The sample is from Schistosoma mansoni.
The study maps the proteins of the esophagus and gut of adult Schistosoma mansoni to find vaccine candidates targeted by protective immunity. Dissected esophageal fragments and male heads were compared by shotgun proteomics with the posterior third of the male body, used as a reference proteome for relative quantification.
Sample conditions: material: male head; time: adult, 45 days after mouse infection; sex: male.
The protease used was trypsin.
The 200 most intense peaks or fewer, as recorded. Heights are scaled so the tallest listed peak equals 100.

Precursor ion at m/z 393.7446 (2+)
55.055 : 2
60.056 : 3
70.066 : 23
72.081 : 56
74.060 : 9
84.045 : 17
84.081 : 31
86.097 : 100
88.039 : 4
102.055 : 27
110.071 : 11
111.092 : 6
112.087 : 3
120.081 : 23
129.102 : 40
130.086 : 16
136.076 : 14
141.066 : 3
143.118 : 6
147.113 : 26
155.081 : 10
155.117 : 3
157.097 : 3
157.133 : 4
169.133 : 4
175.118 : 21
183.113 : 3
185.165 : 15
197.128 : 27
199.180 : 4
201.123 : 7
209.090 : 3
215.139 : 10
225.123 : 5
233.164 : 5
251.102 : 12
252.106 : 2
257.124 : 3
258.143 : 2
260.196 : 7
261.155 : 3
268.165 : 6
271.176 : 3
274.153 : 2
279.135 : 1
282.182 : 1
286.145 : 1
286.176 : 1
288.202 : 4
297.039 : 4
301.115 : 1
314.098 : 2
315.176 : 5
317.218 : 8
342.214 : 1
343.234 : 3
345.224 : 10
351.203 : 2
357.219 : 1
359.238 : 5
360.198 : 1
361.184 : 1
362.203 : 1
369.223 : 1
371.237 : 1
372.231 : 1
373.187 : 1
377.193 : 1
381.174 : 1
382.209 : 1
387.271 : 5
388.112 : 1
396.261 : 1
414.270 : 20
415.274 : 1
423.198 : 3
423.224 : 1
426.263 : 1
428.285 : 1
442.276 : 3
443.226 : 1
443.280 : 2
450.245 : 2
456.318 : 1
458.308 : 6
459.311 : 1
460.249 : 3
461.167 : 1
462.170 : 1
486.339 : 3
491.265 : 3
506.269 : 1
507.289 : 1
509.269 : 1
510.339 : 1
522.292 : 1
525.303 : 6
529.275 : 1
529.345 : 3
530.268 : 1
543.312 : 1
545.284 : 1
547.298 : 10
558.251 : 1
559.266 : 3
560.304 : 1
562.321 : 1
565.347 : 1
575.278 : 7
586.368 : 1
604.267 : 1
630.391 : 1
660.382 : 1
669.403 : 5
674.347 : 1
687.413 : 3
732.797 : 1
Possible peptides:
1. VGTAVALR - very high, 99%
Mods: none
Monoisotopic mass: 785.4759 Da
Precursor error: -1.6 ppm
Intensity explained: 36%
From protein: C-terminal-binding protein 2 (A0A3Q0KVC6)
Residues: 172-179
Species: Schistosoma mansoni
Residues the ladder does not order: none
Interpreted peaks:
m/z 72.081: Imm-V
m/z 74.060: Imm-T
m/z 86.097: Imm-L/I
m/z 112.087: Imm-R-NH3
m/z 129.102: a(2)
m/z 157.097: b(2)
m/z 175.118: y(1)
m/z 258.143: b(3)
m/z 271.176: y(2)-NH3
m/z 288.202: y(2)
m/z 342.214: y(3)-NH3
m/z 359.238: y(3)
m/z 458.308: y(4)
m/z 459.311: y(4) 13C
m/z 529.345: y(5)
m/z 630.391: y(6)
m/z 669.403: y(7)-H2O
m/z 687.413: y(7)